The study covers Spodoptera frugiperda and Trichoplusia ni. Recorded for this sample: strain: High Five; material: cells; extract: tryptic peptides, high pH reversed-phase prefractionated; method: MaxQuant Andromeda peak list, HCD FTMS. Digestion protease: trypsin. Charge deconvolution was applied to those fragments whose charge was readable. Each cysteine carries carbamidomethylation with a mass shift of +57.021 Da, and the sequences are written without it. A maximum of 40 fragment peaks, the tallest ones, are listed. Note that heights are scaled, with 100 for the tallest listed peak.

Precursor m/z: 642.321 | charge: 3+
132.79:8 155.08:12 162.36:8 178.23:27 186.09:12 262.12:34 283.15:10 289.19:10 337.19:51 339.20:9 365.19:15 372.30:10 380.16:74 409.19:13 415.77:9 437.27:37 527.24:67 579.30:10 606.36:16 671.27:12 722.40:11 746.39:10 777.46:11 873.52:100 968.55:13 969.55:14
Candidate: GQTFAEAMSEPGLAFVAAK 60%
Measured neutral mass: 1923.941 Da
What each peak is: 186.09 is b2 | 289.19 is y3 | 437.27 is y9^2+ | 606.36 is y6 | 746.39 is y15^2+ | 873.52 is y9